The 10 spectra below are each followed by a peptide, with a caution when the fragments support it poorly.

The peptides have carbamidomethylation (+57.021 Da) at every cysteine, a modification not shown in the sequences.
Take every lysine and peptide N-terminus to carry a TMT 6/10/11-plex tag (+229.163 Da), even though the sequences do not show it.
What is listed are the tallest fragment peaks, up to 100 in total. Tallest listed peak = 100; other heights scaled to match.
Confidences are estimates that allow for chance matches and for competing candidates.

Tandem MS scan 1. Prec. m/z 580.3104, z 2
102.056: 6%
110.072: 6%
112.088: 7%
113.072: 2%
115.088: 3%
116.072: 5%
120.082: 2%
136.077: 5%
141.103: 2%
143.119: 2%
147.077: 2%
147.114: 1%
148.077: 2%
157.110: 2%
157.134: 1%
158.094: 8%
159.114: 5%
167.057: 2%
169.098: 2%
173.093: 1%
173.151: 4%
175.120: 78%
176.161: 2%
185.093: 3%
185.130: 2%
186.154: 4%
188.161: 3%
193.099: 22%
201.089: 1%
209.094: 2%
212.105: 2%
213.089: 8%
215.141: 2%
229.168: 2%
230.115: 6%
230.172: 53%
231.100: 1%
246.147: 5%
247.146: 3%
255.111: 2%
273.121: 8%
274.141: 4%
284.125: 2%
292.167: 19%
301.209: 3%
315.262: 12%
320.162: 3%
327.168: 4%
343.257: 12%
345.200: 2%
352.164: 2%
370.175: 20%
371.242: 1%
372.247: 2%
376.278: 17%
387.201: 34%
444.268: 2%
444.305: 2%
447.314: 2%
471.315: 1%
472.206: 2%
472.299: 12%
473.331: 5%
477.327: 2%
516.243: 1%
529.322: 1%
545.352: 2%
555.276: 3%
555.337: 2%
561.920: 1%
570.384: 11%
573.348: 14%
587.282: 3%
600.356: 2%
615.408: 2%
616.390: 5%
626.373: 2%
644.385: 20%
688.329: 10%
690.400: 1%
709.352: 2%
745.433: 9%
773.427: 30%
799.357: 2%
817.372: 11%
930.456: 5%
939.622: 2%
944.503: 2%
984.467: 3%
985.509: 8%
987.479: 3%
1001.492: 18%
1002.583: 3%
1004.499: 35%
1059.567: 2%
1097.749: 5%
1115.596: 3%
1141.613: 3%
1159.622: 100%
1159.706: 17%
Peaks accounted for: 175.12 y1; 387.20 y3; 516.24 y4; 587.28 y5; 688.33 y6; 817.37 y7; 343.26 b1; 472.30 b2; 573.35 b3; 644.39 b4; 773.43 b5; 985.51 b7; 157.11 y1-H2O; 158.09 y1-NH3; 273.12 y2-NH3; 370.18 y3-NH3; 799.36 y7-H2O; 555.34 b3-H2O; 626.37 b4-H2O; 315.26 a1; 444.31 a2; 545.35 a3; 616.39 a4; 745.43 a5; 1159.62 precursor; 102.06 imm(E); 112.09 imm(R-NH3); 230.17 intact tag
Proposed peptides:
1. IETAEPDR [90%]
Precursor error: -1.8 ppm
Cleavages seen: 6 of 7
Protein match: Lipoprotein (H16_A1130, Q0KCK0)
Protein's organism: Cupriavidus necator
Precursor neutral mass: 1158.606 Da
Order taken from the database: P6-D7

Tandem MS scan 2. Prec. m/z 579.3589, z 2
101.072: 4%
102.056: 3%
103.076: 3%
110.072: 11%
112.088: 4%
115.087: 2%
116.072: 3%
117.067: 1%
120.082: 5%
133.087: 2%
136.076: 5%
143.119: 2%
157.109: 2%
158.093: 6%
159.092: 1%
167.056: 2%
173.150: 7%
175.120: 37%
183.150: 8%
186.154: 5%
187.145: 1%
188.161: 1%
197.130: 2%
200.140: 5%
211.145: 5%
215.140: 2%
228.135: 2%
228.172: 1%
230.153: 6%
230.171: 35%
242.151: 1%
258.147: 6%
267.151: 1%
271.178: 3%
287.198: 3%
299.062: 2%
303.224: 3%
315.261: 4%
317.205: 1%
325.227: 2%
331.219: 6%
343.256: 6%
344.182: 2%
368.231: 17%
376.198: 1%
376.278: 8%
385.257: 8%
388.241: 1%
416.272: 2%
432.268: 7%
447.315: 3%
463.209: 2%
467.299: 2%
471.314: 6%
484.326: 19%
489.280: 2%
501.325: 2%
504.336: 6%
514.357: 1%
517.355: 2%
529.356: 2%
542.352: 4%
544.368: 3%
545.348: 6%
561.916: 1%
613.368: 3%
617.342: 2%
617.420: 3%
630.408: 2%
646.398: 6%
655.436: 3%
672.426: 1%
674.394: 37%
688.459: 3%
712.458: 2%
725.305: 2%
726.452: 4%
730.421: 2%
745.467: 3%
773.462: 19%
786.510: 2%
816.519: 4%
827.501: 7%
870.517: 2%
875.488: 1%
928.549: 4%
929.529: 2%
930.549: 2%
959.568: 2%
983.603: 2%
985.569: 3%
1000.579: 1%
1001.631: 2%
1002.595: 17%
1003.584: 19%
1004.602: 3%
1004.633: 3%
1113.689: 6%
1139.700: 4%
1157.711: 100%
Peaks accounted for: 175.12 y1; 385.26 y3; 484.33 y4; 613.37 y5; 726.45 y6; 827.50 y7; 331.22 b1; 432.27 b2; 545.35 b3; 674.39 b4; 773.46 b5; 870.52 b6; 983.60 b7; 157.11 y1-H2O; 158.09 y1-NH3; 271.18 y2-NH3; 368.23 y3-NH3; 467.30 y4-NH3; 303.22 a1; 517.36 a3; 646.40 a4; 745.47 a5; 1157.71 precursor; 344.18 int. TIE; 102.06 imm(E); 112.09 imm(R-NH3); 230.17 intact tag
Proposed peptides:
1. TTIEVPIR [95%]
Precursor error: +1.2 ppm
Cleavages seen: 7 of 7
Protein match: Carboxymuconolactone decarboxylase family protein (H16_B1405, Q0K1D0)
Protein's organism: Cupriavidus necator
Precursor neutral mass: 1156.703 Da
Order taken from the database: none

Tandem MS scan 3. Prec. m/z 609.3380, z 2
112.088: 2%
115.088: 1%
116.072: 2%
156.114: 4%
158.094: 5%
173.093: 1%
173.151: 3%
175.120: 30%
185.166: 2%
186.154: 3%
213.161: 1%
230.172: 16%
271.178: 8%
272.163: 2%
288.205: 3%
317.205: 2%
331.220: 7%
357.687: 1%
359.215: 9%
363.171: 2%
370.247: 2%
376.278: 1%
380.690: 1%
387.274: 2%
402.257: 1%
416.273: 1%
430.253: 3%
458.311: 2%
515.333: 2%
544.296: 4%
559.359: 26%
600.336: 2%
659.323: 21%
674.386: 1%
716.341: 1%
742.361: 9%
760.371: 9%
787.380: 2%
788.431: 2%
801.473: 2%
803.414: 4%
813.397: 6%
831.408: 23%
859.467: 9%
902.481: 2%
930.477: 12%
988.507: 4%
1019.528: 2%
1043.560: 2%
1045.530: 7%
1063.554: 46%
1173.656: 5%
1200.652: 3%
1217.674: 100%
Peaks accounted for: 175.12 y1; 288.21 y2; 387.27 y3; 458.31 y4; 559.36 y5; 674.39 y6; 788.43 y7; 859.47 y8; 359.22 b1; 430.25 b2; 544.30 b3; 659.32 b4; 760.37 b5; 831.41 b6; 930.48 b7; 1043.56 b8; 158.09 y1-NH3; 271.18 y2-NH3; 370.25 y3-NH3; 742.36 b5-H2O; 813.40 b6-H2O; 331.22 a1; 402.26 a2; 803.41 a6; 902.48 a7; 600.34 precursor-H2O 2+; 1217.67 precursor; 173.09 int. TA; 185.17 int. VI-CO; 213.16 int. VI; 272.16 int. TAV; 112.09 imm(R-NH3); 230.17 intact tag
Proposed peptides:
1. EANDTAVIR [99%]
Precursor error: -0.0 ppm
Cleavages seen: 8 of 8
Protein match: 2-oxoglutarate dehydrogenase E1 component (odhA, Q59106)
Protein's organism: Cupriavidus necator
Precursor neutral mass: 1216.661 Da
Order taken from the database: none

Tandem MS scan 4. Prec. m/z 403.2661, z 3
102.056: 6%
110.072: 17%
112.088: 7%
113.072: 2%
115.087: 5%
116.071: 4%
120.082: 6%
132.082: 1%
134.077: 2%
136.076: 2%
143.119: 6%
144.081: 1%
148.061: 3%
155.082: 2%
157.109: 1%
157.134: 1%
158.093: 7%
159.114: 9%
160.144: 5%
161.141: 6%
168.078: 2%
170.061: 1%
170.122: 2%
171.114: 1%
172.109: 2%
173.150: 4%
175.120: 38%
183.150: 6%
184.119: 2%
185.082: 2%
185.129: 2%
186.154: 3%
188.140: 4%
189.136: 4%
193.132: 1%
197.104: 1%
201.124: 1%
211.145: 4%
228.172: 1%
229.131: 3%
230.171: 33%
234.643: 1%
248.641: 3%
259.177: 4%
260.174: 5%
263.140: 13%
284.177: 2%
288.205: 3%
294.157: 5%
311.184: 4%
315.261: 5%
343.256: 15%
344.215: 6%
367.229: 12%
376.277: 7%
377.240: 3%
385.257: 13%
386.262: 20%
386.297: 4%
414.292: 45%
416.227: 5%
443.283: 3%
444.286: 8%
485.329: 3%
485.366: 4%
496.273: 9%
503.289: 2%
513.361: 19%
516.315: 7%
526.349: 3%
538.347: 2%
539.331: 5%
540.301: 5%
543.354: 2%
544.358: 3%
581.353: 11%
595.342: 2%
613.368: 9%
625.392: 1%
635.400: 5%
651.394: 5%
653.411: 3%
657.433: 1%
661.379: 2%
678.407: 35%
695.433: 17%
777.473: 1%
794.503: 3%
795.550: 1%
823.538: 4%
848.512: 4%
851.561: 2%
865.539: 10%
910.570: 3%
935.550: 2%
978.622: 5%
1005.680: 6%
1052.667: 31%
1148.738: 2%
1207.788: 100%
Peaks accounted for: 175.12 y1; 288.21 y2; 385.26 y3; 193.13 y3 2+; 695.43 y6; 794.50 y7; 865.54 y8; 343.26 b1; 414.29 b2; 513.36 b3; 823.54 b6; 157.11 y1-H2O; 158.09 y1-NH3; 581.35 y5-NH3; 678.41 y6-NH3; 777.47 y7-NH3; 848.51 y8-NH3; 315.26 a1; 386.30 a2; 485.37 a3; 1207.79 precursor; 311.18 int. PGR; 112.09 imm(R-NH3); 230.17 intact tag
Proposed peptides:
1. LAVPGRPLR [85%]
Precursor error: +0.1 ppm
Cleavages seen: 6 of 8
Protein match: Ribosomal RNA small subunit methyltransferase A (rsmA, Q0KEA7)
Protein's organism: Cupriavidus necator
Precursor neutral mass: 1206.776 Da
Order taken from the database: P4-R6

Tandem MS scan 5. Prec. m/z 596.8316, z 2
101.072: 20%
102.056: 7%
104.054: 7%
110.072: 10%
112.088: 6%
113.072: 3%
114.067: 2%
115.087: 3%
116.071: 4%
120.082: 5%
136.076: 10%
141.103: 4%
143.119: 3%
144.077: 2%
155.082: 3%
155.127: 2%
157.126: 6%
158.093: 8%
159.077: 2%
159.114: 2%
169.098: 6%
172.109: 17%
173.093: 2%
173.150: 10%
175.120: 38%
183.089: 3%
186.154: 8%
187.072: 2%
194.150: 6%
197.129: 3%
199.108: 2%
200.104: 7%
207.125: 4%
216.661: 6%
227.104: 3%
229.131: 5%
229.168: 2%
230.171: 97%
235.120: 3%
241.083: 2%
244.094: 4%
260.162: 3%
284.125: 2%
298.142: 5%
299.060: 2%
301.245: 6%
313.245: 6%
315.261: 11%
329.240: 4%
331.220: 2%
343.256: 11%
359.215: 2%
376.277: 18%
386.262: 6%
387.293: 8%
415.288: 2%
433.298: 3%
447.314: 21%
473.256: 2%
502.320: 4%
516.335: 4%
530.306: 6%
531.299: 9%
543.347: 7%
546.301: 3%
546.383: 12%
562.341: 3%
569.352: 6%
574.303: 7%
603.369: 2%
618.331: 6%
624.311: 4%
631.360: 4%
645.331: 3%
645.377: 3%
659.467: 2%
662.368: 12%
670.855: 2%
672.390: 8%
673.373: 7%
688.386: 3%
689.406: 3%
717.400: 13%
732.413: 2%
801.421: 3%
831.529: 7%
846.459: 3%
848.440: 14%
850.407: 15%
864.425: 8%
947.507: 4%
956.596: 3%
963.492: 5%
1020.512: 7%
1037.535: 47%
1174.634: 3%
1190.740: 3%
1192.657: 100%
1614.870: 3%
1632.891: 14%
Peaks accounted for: 175.12 y1; 662.37 y6; 864.43 y8; 329.24 b1; 531.30 b3; 618.33 b4; 717.40 b5; 848.44 b6; 947.51 b7; 158.09 y1-NH3; 229.13 y2-NH3; 301.25 a1; 689.41 a5; 1192.66 precursor; 104.05 imm(M); 112.09 imm(R-NH3); 230.17 intact tag
Proposed peptides:
1. VSDSVMVAR [90%]
Precursor error: +0.2 ppm
Cleavages seen: 7 of 8
Protein match: Pyruvate kinase (pyk2, Q0K5R1)
Protein's organism: Cupriavidus necator
Precursor neutral mass: 1191.649 Da
Order taken from the database: S2-D3

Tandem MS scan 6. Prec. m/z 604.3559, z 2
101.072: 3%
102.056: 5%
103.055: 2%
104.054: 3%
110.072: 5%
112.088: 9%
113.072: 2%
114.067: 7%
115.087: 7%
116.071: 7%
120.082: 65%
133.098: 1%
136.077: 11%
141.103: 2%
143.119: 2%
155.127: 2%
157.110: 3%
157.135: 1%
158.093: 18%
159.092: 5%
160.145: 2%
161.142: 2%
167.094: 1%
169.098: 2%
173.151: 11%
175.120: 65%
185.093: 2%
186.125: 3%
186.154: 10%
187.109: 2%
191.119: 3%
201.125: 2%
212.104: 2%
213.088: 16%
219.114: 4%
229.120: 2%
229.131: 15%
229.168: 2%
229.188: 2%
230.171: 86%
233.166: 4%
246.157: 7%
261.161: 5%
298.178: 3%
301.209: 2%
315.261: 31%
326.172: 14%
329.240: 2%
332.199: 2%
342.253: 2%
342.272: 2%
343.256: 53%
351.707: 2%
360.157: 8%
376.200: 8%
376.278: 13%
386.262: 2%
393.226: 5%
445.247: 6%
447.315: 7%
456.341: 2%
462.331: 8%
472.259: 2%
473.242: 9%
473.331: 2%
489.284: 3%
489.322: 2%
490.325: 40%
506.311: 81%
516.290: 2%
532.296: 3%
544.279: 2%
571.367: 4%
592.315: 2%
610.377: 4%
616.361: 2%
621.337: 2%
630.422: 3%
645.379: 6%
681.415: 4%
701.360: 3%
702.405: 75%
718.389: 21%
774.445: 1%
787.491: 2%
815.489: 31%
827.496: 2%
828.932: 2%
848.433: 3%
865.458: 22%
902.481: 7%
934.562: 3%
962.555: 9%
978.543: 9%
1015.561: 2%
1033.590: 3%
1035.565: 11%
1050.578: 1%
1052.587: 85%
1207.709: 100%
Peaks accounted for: 175.12 y1; 246.16 y2; 393.23 y3; 506.31 y4; 621.34 y5; 718.39 y6; 865.46 y7; 343.26 b1; 490.33 b2; 702.41 b4; 815.49 b5; 962.56 b6; 1033.59 b7; 157.11 y1-H2O; 158.09 y1-NH3; 229.13 y2-NH3; 376.20 y3-NH3; 489.28 y4-NH3; 701.36 y6-NH3; 848.43 y7-NH3; 315.26 a1; 462.33 a2; 787.49 a5; 934.56 a6; 1207.71 precursor; 185.09 int. PD-CO; 191.12 int. FA-CO; 201.13 int. DL-CO; 213.09 int. PD; 219.11 int. FA; 229.12 int. DL; 233.17 int. LF-CO; 261.16 int. LF; 326.17 int. PDL; 332.20 int. LFA; 360.16 int. FPD; 473.24 int. FPDL; 544.28 int. PDLFA; 112.09 imm(R-NH3); 120.08 imm(F); 230.17 intact tag
Proposed peptides:
1. LFPDLFAR [98%]
Precursor error: +0.7 ppm
Cleavages seen: 7 of 7
Protein match: Circularly permuted type 2 ATP-grasp protein (H16_A1180, Q0KCF0)
Protein's organism: Cupriavidus necator
Precursor neutral mass: 1206.697 Da
Order taken from the database: none

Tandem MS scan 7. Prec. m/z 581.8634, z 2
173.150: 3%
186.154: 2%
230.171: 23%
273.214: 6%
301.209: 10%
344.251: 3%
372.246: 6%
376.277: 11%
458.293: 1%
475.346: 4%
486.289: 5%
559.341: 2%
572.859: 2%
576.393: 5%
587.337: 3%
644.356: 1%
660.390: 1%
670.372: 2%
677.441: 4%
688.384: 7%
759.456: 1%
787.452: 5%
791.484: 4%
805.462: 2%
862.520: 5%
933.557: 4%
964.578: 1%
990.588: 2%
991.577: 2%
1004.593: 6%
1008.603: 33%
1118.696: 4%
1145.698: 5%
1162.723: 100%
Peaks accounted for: 376.28 y1; 475.35 y2; 576.39 y3; 677.44 y4; 791.48 y5; 862.52 y6; 301.21 b1; 372.25 b2; 486.29 b3; 587.34 b4; 688.38 b5; 787.45 b6; 670.37 b5-H2O; 273.21 a1; 344.25 a2; 458.29 a3; 559.34 a4; 660.39 a5; 759.46 a6; 572.86 precursor-H2O 2+; 1162.72 precursor; 230.17 intact tag
Proposed peptides:
1. AANTTVK [95%]
Precursor error: -0.1 ppm
Cleavages seen: 6 of 6
Protein match: Elongation factor Ts (tsf, Q0KA17)
Protein's organism: Cupriavidus necator
Precursor neutral mass: 1161.712 Da
Order taken from the database: none

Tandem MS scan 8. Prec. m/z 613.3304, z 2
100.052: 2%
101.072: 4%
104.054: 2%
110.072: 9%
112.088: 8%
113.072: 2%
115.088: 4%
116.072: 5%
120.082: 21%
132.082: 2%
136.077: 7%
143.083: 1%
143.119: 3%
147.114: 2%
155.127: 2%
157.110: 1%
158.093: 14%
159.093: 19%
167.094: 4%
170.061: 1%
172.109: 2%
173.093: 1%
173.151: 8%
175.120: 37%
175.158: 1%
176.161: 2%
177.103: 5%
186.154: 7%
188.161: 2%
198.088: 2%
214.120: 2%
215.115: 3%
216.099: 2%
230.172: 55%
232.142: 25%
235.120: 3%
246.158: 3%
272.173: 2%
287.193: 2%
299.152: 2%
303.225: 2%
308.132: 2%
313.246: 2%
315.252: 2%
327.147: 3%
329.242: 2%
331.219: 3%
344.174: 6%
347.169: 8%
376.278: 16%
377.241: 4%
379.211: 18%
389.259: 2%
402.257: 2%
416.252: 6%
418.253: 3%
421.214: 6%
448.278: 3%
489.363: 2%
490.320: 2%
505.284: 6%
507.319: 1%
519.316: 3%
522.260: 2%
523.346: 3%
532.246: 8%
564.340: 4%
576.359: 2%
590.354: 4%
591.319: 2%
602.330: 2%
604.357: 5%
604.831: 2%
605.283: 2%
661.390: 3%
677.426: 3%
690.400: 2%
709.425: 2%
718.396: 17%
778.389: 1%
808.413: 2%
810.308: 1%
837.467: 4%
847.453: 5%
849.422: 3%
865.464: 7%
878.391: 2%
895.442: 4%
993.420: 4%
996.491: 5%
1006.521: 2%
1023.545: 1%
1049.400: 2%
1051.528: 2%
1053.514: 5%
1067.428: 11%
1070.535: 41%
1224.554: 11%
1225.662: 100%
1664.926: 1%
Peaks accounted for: 175.12 y1; 808.41 y6; 895.44 y7; 331.22 b1; 418.25 b2; 505.28 b3; 604.36 b4; 718.40 b5; 865.46 b6; 157.11 y1-H2O; 158.09 y1-NH3; 344.17 y2-NH3; 605.28 y4-NH3; 847.45 b6-H2O; 303.23 a1; 576.36 a4; 690.40 a5; 837.47 a6; 1225.66 precursor; 112.09 imm(R-NH3); 120.08 imm(F); 159.09 imm(W); 230.17 intact tag
Proposed peptides:
1. TSSVNFWR [90%]
Precursor error: +0.7 ppm
Cleavages seen: 7 of 7
Precursor neutral mass: 1224.646 Da
Order taken from the database: none

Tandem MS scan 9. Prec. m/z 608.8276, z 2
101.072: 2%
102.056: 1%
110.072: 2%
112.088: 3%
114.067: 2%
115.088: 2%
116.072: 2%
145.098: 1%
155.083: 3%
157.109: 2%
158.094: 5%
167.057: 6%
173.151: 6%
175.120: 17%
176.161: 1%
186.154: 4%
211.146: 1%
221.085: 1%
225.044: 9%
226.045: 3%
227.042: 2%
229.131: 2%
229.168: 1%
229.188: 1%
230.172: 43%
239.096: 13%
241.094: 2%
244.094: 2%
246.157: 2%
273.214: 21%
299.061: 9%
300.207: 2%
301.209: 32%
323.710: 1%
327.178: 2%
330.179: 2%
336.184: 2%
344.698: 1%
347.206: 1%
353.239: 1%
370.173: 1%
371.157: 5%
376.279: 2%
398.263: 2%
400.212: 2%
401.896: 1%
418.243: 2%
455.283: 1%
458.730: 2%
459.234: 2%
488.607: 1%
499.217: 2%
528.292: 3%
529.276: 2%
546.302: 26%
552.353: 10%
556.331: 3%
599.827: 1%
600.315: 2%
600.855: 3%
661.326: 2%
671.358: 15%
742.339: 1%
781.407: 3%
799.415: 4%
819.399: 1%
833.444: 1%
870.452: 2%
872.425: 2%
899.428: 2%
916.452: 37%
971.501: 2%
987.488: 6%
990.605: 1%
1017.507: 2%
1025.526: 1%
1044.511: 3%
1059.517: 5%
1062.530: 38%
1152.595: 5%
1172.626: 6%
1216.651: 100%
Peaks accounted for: 175.12 y1; 246.16 y2; 347.21 y3; 418.24 y4; 546.30 y5; 661.33 y6; 819.40 y8; 916.45 y9; 458.73 y9 2+; 301.21 b1; 398.26 b2; 455.28 b3; 556.33 b4; 671.36 b5; 799.42 b6; 870.45 b7; 971.50 b8; 157.11 y1-H2O; 158.09 y1-NH3; 229.13 y2-NH3; 330.18 y3-NH3; 528.29 y5-H2O; 529.28 y5-NH3; 899.43 y9-NH3; 781.41 b6-H2O; 1025.53 b9-NH3; 273.21 a1; 599.83 precursor-H2O 2+; 600.32 precursor-NH3 2+; 1216.65 precursor; 371.16 int. PGTD; 499.22 int. PGTDQ; 101.07 imm(Q); 112.09 imm(R-NH3); 230.17 intact tag; 459.23 y9 2+ isotope
Proposed peptides:
1. APGTDQATAR [99%]
Precursor error: -0.3 ppm
Cleavages seen: 9 of 9
Precursor neutral mass: 1215.641 Da
Order taken from the database: none

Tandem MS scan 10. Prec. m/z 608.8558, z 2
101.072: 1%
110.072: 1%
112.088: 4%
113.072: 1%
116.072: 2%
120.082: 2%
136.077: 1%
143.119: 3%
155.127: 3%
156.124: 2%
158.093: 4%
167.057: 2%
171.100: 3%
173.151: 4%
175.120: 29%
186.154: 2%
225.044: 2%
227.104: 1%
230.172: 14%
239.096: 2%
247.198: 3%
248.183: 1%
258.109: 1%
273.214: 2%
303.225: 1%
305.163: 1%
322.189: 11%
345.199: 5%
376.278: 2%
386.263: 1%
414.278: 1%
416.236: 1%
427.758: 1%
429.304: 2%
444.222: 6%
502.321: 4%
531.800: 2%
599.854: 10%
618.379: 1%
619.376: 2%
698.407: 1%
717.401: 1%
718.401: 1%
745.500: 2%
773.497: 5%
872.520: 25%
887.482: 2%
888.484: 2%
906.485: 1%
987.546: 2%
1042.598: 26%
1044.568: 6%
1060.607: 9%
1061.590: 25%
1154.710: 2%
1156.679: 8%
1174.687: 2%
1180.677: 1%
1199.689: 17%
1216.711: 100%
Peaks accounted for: no assignments
Proposed peptides: no peptide assigned
Precursor neutral mass: 1215.697 Da

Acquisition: Organism(s): Cupriavidus necator H16. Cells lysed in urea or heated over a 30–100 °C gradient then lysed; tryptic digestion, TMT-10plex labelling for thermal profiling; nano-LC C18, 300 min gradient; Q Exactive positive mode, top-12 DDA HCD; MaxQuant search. Protease: trypsin. The data come from Q Exactive. The peak lists were processed by MaxQuant, which moves fragments of known charge to their 1+ m/z.